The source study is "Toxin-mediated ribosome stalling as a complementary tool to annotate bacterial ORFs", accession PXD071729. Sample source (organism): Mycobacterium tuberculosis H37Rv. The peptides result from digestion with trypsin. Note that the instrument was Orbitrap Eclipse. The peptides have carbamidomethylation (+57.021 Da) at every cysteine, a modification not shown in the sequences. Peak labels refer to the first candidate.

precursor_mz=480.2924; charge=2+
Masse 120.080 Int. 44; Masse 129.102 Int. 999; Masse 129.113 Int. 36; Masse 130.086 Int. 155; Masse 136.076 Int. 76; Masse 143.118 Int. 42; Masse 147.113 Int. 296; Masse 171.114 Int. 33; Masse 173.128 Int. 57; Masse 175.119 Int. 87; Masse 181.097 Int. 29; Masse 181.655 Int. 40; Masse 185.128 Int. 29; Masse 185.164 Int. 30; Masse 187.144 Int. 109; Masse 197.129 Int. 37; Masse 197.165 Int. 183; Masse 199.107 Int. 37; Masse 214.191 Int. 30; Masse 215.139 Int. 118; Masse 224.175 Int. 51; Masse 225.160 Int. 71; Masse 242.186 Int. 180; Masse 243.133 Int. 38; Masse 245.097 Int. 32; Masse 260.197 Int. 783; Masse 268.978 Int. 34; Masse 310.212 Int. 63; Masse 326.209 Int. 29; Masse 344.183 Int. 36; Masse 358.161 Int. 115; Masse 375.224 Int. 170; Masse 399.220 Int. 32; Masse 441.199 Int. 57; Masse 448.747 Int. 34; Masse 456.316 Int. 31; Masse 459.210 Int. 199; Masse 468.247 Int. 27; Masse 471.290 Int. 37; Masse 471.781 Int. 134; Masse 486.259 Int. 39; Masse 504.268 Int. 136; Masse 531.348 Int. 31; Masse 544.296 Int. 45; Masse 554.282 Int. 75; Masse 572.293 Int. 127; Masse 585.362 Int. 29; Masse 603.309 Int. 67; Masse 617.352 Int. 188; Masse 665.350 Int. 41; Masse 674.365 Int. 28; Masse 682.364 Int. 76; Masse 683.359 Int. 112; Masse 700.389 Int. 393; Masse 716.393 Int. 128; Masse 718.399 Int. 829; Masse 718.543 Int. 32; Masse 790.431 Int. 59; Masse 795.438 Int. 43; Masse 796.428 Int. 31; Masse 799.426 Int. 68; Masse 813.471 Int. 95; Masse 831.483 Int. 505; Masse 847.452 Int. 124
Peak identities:
| m/z | ion |
|---|---|
| 147.11 | y1 +K |
| 260.20 | y2 +L |
| 375.22 | y3 +D |
| 504.27 | y4 +E |
| 617.35 | y5 +L |
| 718.40 | y6 +T |
| 831.48 | y7 +L |
| 242.19 | b2 +KL |
| 456.32 | b4 +TL |
| 585.36 | b5 +E |
| 700.39 | b6 +D |
| 813.47 | b7 +L |
| 129.10 | y1-H2O |
| 130.09 | y1-NH3 |
| 486.26 | y4-H2O |
| 224.18 | b2-H2O |
| 225.16 | b2-NH3 |
| 326.21 | b3-NH3 |
| 683.36 | b6-NH3 |
| 214.19 | a2 |
| 471.29 | parent-H2O^2 |
| 471.78 | parent-NH3^2 |
| 187.14 | int. LT-CO |
| 197.13 | int. LT-H2O |
| 215.14 | int. LT |
| 243.13 | int. LE |
| 344.18 | int. TLE |
| 358.16 | int. LED |
| 459.21 | int. TLED |
Possible sequences:
#1 KLTLEDLK, 0.99
Modifications: none | Elemental formula: C43H78N10O14 | Cleavages seen: 7 of 7 | Protein: Pyruvate dehydrogenase E1 component (aceE, P9WIS9) | Location: 441-448 | Neutral mass: 958.570 Da